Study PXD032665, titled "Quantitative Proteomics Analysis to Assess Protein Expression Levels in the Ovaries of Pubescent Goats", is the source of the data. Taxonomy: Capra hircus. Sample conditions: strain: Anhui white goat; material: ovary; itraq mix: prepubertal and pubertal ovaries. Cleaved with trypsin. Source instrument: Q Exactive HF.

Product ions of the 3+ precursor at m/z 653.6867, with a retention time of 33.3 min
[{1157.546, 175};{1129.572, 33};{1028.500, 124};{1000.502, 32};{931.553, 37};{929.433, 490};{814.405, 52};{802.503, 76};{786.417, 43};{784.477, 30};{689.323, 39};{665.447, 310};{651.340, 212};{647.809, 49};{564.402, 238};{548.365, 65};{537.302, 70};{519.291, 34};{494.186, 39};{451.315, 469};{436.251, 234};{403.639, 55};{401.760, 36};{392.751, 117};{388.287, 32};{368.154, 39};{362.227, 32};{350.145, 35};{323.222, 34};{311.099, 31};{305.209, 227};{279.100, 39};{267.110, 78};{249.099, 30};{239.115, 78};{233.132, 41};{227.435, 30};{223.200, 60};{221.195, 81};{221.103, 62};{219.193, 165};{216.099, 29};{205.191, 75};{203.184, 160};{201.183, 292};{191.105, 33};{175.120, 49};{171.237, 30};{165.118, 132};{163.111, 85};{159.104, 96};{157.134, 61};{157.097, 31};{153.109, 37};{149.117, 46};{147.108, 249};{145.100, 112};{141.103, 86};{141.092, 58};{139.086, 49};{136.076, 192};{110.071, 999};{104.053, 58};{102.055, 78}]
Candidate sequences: {"[iTRAQ8plex]-MTNYDVEHTIK[iTRAQ8plex]": "99%"}
Share of listed intensity explained: 63%
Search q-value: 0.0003
Observed mass: 1958.038 Da
Peaks accounted for: y1 +K[iTRAQ8plex] at 451.315, y2 +I at 564.402, y3 +T at 665.447, y4 +H at 802.503, y4(2+) at 401.760, y5 +E at 931.553, b1 +[iTRAQ8plex]-M at 436.251, b2 +T at 537.302, b3 +N at 651.340, b4 +Y at 814.405, b5 +D at 929.433, b6 +V at 1028.500, b7 +E at 1157.546, b8(2+) +H at 647.809, y4-H2O(2+) at 392.751, b2-H2O at 519.291, b9-H2O(2+) at 689.323, a6 at 1000.502, internal TN at 216.099, internal HT-H2O at 221.103, internal HT at 239.115, internal EH-H2O at 249.099, internal EH at 267.110, internal YD at 279.100, internal EHT-H2O at 350.145, internal EHT at 368.154, internal TNYD at 494.186, immonium E at 102.055, immonium M at 104.053, immonium H at 110.071, immonium Y at 136.076